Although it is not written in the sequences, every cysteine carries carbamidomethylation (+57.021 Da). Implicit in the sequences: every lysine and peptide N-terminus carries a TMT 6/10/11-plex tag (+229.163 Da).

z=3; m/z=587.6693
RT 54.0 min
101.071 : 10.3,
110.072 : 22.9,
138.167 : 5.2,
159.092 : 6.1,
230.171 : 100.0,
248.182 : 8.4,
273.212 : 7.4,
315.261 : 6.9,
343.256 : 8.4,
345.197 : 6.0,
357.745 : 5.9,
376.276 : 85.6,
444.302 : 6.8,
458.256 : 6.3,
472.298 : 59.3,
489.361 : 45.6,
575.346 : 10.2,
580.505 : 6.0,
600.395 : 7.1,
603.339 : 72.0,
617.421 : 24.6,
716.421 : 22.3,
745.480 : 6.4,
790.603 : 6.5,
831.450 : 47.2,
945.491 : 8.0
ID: IEMLDNAQQLK - 0.99
Chemical formula: C71[13C]8H135N17[15N]2O23S
Calculated monoisotopic mass: 1759.9908 Da
Error: -2.7 ppm
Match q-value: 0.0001
Protein match: Phenylalanine-4-hydroxylase (pah, Q6PHI7)
Position in protein: 419-429
Taxon: Danio rerio
Stretches of unproven order: none
Peak annotations: 101.071 = Imm-Q, 230.171 = tag ion, 315.261 = a1, 343.256 = b1, 376.276 = y1, 444.302 = a2, 472.298 = b2, 489.361 = y2, 575.346 = a3, 600.395 = y3-NH3, 603.339 = b3, 617.421 = y3, 716.421 = b4, 745.480 = y4, 831.450 = b5, 945.491 = b6

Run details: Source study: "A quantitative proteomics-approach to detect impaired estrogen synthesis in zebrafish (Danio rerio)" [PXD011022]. The sample derives from Danio rerio. The sample: material: liver; time: 21 days exposure. The digest was prepared with trypsin. Mass spectrometer used: Q Exactive.